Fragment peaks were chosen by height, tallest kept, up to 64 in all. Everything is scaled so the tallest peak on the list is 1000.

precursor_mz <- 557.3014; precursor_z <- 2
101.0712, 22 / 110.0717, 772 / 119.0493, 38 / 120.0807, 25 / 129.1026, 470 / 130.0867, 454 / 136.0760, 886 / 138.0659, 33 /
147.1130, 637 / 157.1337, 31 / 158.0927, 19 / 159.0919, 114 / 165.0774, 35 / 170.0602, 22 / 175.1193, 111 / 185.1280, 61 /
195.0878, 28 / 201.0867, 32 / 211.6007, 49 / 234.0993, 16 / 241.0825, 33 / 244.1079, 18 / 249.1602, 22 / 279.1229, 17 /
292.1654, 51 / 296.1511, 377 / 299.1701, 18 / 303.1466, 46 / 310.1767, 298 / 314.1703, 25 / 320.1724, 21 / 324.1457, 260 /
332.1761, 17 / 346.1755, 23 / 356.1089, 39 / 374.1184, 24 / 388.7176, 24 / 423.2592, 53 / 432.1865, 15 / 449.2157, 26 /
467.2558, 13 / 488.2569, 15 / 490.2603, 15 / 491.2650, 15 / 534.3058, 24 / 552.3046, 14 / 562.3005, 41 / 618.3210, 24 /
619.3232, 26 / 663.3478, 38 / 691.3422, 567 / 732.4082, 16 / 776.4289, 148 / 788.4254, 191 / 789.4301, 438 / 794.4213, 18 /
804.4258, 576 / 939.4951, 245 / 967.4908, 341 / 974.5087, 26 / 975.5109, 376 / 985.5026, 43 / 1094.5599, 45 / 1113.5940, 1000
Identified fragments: 147.1130 y1+, 310.1767 y2+, 423.2592 y3+, 552.3046 y4+, 320.1724 b2+, 449.2157 b3+, 562.3005 b4+, 691.3422 b5+, 346.1755 b5++, 804.4258 b6+, 967.4908 b7+, 129.1026 y1-H2O+, 130.0867 y1-NH3+, 292.1654 y2-H2O+, 388.7176 y6-H2O++, 467.2558 y7-NH3++, 303.1466 b2-NH3+, 432.1865 b3-NH3+, 534.3058 a4+, 663.3478 a5+, 776.4289 a6+, 939.4951 a7+, 1113.5940 precursor+, 136.0760 Imm-Y
Putative peptide: YRELELYK
Certainty: near certain, 99%
Modifications: none | Molecular formula: C52H80N12O15 | Monoisotopic mass: 1112.5866 Da | Precursor mass error: +1.5 ppm | Organism: Bacillus subtilis | Observed mass: 1112.588 Da

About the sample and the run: Species sampled: Bacillus subtilis subsp. subtilis str. 168. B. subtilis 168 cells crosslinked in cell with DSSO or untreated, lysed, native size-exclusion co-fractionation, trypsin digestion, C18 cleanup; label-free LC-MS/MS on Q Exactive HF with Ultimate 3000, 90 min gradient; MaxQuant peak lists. The sample: strain: 168. The peptides come from proteins digested with trypsin.